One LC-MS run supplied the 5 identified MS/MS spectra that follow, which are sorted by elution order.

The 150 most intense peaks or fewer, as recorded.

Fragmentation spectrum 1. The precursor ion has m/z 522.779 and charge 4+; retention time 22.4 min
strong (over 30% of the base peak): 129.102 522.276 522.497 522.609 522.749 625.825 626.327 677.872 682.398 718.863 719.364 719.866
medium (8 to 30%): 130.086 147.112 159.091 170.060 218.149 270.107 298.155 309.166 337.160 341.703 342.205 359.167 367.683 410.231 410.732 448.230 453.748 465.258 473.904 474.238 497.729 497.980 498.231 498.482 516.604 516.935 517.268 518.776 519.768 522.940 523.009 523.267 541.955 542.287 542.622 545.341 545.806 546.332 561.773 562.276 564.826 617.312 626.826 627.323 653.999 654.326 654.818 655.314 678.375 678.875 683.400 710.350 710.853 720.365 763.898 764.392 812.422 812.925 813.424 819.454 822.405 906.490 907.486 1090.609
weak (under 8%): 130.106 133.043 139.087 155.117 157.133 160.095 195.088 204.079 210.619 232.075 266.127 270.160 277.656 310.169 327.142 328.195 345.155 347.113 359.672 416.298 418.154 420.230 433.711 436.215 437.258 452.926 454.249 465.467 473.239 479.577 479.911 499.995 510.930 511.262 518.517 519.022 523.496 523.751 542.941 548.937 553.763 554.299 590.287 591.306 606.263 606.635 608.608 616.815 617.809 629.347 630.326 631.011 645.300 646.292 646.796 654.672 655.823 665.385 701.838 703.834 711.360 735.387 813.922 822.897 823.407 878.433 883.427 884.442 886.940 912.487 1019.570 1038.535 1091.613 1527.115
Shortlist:
  KAAGHPGDPESQQRLAQVAK (0.99)
Matched intensity: 26% | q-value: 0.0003 | Neutral mass: 2087.087 Da
What each peak is:
129.102: y(1)-H2O
677.872: y(12) 2+
812.422: y(15) 2+
678.375: y(12) 2+ iso1
812.925: y(15) 2+ iso1
541.955: y(15) 3+
147.112: y(1)
465.258: b(5)
542.287: y(15) 3+ iso1
130.086: y(1)-NH3
337.160: internal AAGH
653.999: y(19) 3+
218.149: y(2)
813.424: y(15) 2+ iso2
822.405: b(16) 2+
270.107: internal PGD
763.898: y(14) 2+
678.875: y(12) 2+ iso2
359.167: b(8)-NH3 2+
367.683: b(8) 2+
542.622: y(15) 3+ iso2
564.826: y(10) 2+
448.230: b(5)-NH3
735.387: y(13) 2+
518.517: p-NH3 4+
630.326: y(18) 3+
359.672: b(8)-NH3 2+ iso1
629.347: y(11) 2+
813.922: y(15) 2+ iso3
606.635: y(17) 3+
328.195: b(4)
437.258: a(5)
591.306: b(17) 3+
130.106: y(1)-H2O iso1

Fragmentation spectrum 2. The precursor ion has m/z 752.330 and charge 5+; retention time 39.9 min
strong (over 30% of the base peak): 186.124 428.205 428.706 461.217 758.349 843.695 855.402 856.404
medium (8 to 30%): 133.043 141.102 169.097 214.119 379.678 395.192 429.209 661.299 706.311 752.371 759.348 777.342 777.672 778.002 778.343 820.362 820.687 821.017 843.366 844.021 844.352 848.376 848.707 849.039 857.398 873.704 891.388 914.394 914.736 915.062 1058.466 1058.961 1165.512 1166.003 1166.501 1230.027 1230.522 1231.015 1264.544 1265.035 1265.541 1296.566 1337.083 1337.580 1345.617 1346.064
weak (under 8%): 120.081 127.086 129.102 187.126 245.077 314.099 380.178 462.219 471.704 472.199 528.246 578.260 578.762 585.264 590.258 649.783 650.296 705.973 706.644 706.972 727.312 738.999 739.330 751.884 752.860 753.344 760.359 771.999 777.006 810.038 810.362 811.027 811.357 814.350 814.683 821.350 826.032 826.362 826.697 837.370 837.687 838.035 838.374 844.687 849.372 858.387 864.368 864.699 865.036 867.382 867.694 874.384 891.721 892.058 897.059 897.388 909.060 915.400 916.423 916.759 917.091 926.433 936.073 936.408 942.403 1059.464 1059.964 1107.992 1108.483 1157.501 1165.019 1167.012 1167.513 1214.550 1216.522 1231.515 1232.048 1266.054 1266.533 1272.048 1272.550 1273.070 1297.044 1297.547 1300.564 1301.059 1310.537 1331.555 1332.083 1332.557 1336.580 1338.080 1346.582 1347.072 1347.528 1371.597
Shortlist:
  NVPNC(cam)GRGYHLNEEGTRC(cam)VDVDEC(cam)APPAEPC(cam)GK (0.90)
Matched intensity: 49% | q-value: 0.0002 | Neutral mass: 3756.614 Da
What each peak is:
428.205: b(8) 2+
186.124: a(2)
855.402: b(8)
758.349: y(7)
428.706: b(8) 2+ iso1
856.404: b(8) iso1
461.217: y(4)
133.043: imm C(cam)
214.119: b(2)
379.678: y(7) 2+
759.348: y(7) iso1
848.707: b(22) 3+ iso1
849.039: b(22) 3+ iso2
429.209: b(8) 2+ iso2
891.388: b(23) 3+
848.376: b(22) 3+
141.102: internal AP-CO
1058.466: y(28) 3+
169.097: internal AP
1337.580: b(23) 2+ iso2
706.311: y(13)-H2O 2+
661.299: y(6)
395.192: internal PPAE
1337.083: b(23) 2+ iso1
462.219: y(4) iso1
380.178: y(7) 2+ iso1
187.126: a(2) iso1
1272.550: b(22) 2+ iso1
892.058: b(23) 3+ iso2
891.721: b(23) 3+ iso1
1165.019: b(20) 2+
129.102: y(1)-H2O
1336.580: b(23) 2+
590.258: y(5)
837.370: b(8)-H2O
849.372: b(22) 3+ iso3
926.433: y(9)
777.006: b(20) 3+
1338.080: b(23) 2+ iso3
1214.550: b(21) 2+
578.260: b(10) 2+
245.077: internal DE
838.374: b(8)-H2O iso1
1272.048: b(22) 2+
578.762: b(10) 2+ iso1
810.038: b(21) 3+

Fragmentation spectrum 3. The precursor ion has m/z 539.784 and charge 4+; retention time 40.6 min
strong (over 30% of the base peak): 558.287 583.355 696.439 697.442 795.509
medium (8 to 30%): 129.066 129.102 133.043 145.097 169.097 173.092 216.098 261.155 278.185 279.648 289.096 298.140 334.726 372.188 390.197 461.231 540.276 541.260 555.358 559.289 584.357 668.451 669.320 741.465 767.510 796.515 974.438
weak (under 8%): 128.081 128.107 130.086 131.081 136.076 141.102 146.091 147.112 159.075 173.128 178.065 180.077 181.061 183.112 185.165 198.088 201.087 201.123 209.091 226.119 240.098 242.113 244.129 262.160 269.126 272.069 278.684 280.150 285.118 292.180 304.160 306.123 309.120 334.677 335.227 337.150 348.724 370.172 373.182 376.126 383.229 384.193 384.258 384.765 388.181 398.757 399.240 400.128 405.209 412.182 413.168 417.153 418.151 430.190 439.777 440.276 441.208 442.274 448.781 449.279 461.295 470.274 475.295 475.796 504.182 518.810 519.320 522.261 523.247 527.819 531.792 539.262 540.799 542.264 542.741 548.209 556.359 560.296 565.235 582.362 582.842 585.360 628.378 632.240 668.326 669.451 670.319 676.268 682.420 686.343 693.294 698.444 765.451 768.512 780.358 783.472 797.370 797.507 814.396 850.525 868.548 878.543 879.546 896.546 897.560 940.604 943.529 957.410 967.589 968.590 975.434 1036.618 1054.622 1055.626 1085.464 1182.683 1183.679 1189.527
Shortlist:
  LERALLVTASQC(cam)QQPAENK (0.99)
Matched intensity: 74% | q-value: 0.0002 | Neutral mass: 2155.107 Da
What each peak is:
558.287: y(5)
696.439: b(6)
583.355: b(5)
795.509: b(7)
697.442: b(6) iso1
559.289: y(5) iso1
261.155: y(2)
669.320: y(6)-NH3
129.102: y(1)-H2O
133.043: imm C(cam)
216.098: internal SQ
289.096: internal QC(cam)
796.515: b(7) iso1
461.231: y(4)
584.357: b(5) iso1
279.648: y(5) 2+
767.510: a(7)
974.438: y(8)
173.092: internal TA
298.140: internal PAE
145.097: internal TA-CO
555.358: a(5)
372.188: y(3)-H2O
169.097: internal PA
390.197: y(3)
967.589: b(9)
878.543: b(8)-H2O
896.546: b(8)
412.182: internal PAEN
560.296: y(5) iso2
670.319: y(6)-NH3 iso1
417.153: internal QC(cam)Q
975.434: y(8) iso1
147.112: y(1)
226.119: internal QP
470.274: b(4)
448.781: b(8) 2+
141.102: internal PA-CO
475.295: b(9)-H2O 2+
439.777: b(8)-H2O 2+
376.126: internal SQC(cam)
698.444: b(6) iso2
797.370: y(7)-NH3
244.129: y(2)-NH3
582.842: b(11)-H2O 2+
388.181: internal TASQ
768.512: a(7) iso1
183.112: internal VT-H2O
1036.618: b(10)-H2O
968.590: b(9) iso1
668.326: y(6)-H2O
1054.622: b(10)
518.810: b(10)-H2O 2+
198.088: internal SQ-H2O
814.396: y(7)
130.086: y(1)-NH3
348.724: b(6) 2+
686.343: y(6)
449.279: b(8) 2+ iso1
201.123: internal VT
399.240: b(3)
957.410: y(8)-NH3
879.546: b(8)-H2O iso1
1183.679: b(11) iso1
585.360: b(5) iso2
542.741: y(9)-H2O 2+
262.160: y(2) iso1
1182.683: b(11)
556.359: a(5) iso1
527.819: b(10) 2+
280.150: y(5) 2+ iso1
440.276: b(8)-H2O 2+ iso1
292.180: b(5) 2+
1055.626: b(10) iso1
173.128: internal VT-CO
201.087: internal AE
1189.527: y(10)
475.796: b(9)-H2O 2+ iso1
334.677: y(6)-H2O 2+
159.075: internal AS
442.274: a(4)
1085.464: y(9)-NH3
131.081: y(2) 2+

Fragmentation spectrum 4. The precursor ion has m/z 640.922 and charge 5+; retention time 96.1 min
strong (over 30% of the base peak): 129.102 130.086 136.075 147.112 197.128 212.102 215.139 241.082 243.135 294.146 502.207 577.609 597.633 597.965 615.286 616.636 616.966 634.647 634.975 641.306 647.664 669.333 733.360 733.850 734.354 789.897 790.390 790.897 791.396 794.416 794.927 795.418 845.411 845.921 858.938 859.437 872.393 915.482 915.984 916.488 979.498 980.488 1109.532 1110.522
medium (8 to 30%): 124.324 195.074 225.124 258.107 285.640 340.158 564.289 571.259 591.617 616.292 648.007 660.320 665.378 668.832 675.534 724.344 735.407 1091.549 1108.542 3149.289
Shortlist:
  MQQNIQELEEQLEEEESARQKLQLEK (0.90)
Matched intensity: 27% | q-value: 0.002 | Neutral mass: 3199.574 Da
What each peak is:
859.437: y(14) 2+ iso1
858.938: y(14) 2+
915.984: y(15) 2+ iso1
915.482: y(15) 2+
147.112: y(1)
979.498: y(16) 2+
794.416: y(13) 2+
916.488: y(15) 2+ iso2
129.102: y(1)-H2O
502.207: b(4)
615.286: b(5)
130.086: y(1)-NH3
872.393: b(7)
616.292: b(5) iso1
1108.542: y(18) 2+
665.378: y(11) 2+

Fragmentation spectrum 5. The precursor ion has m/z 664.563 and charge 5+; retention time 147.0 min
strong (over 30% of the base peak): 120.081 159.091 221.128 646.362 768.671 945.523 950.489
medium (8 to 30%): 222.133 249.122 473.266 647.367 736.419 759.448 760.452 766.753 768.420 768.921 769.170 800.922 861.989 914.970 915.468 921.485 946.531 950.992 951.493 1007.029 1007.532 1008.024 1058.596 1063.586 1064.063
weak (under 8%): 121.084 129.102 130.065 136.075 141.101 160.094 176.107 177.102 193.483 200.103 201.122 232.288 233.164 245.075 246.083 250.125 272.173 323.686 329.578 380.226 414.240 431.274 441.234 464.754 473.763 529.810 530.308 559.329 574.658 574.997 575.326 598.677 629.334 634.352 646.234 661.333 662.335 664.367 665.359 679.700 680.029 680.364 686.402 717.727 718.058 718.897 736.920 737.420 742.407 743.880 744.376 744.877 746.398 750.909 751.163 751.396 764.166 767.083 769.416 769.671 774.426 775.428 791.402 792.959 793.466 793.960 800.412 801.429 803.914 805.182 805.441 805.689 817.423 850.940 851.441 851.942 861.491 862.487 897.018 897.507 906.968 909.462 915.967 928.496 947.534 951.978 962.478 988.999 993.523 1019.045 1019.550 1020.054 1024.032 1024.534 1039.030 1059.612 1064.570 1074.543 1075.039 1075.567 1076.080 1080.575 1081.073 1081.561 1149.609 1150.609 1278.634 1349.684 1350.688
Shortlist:
  TFAQARAYIFIDEAHITQALIWLSQRQK (0.99)
Matched intensity: 52% | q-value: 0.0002 | Neutral mass: 3317.779 Da
What each peak is:
221.128: a(2)
646.362: y(5)
120.081: imm F
159.091: imm W
945.523: y(7)
759.448: y(6)
946.531: y(7) iso1
249.122: b(2)
473.266: y(7) 2+
760.452: y(6) iso1
915.468: b(16)-H2O 2+
736.419: y(12) 2+
1058.596: y(8)
222.133: a(2) iso1
647.367: y(5) iso1
861.989: y(14) 2+ iso1
793.466: y(13) 2+ iso1
1074.543: b(19) 2+
792.959: y(13) 2+
736.920: y(12) 2+ iso1
1019.550: y(17) 2+ iso1
136.075: imm Y
1075.567: y(18) 2+
861.491: y(14) 2+
909.462: b(8)
862.487: y(14) 2+ iso2
473.763: y(7) 2+ iso1
928.496: y(7)-NH3
680.364: y(17) 3+ iso2
915.967: b(16)-H2O 2+ iso1
380.226: y(6) 2+
737.420: y(12) 2+ iso2
680.029: y(17) 3+ iso1
947.534: y(7) iso2
1075.039: b(19) 2+ iso1
559.329: y(4)
1019.045: y(17) 2+
742.407: y(6)-NH3
529.810: y(8) 2+
129.102: y(1)-H2O
464.754: y(7)-NH3 2+
121.084: imm F iso1
160.094: imm W iso1
1020.054: y(17) 2+ iso2
746.398: b(7)
323.686: y(5) 2+
679.700: y(17) 3+
574.658: y(14) 3+
431.274: y(3)
250.125: b(2) iso1
1039.030: b(18) 2+
897.018: y(15) 2+
530.308: y(8) 2+ iso1
629.334: y(5)-NH3
414.240: y(3)-NH3
245.075: internal DE
201.122: internal LS
200.103: internal AQ

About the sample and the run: Sampled organism(s): Homo sapiens. The study compares the secreted proteome of human bone marrow mesenchymal stromal cells with that of leukocyte- and platelet-rich fibrin, an established growth-factor therapy, in the context of wound healing and regeneration. Conditioned media from three donors per group were analysed by label-free quantitative proteomics, with an additional pooled sample per group. Proteins were subjected to digestion with trypsin. Fragmentation by HCD; spectra measured on LTQ Orbitrap Elite.